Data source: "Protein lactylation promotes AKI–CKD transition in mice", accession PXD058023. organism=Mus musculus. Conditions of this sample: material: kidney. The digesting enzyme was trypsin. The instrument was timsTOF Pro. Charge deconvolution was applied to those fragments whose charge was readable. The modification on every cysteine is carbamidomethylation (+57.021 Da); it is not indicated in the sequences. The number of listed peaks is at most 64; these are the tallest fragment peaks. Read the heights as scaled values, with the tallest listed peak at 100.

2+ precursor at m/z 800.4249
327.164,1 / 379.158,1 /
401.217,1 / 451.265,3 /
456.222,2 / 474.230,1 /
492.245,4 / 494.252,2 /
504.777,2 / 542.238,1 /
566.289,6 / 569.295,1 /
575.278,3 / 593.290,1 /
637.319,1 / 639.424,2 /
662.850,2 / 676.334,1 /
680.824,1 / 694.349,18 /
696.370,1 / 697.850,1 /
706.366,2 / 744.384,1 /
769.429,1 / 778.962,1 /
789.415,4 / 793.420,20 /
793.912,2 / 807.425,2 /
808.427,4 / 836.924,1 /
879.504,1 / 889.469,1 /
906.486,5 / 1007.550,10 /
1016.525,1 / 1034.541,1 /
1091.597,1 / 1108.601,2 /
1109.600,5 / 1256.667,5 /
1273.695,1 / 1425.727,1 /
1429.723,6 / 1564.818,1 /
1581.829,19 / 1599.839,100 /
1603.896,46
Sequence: LGSSFTK(hib)VQDYLR
Estimated confidence: very likely
Modifications: hydroxyisobutyrylation on K7 | Elemental formula: C72H114N18O23 | Monoisotopic mass: 1598.8304 Da | Intensity explained: 65% | Bond coverage: 8 of 12 | Organism: Mus musculus | Order not shown by the fragments: L1-G2, S3-F5, Y11-L12
Peak annotations:
327.164 → b4-H2O
379.158 → int. GSSF
451.265 → y3
474.230 → b5-H2O
492.245 → b5
566.289 → y4
575.278 → b6-H2O
593.290 → b6
662.850 → y10-H2O(2+)
676.334 → y5-H2O
694.349 → y5
706.366 → y11-H2O(2+)
789.415 → b7-H2O
793.420 → y6
807.425 → b7
889.469 → b8-NH3
906.486 → b8
1007.550 → y7
1016.525 → b9-H2O
1034.541 → b9
1108.601 → y8
1425.727 → b12
1429.723 → y11
1599.839 → precursor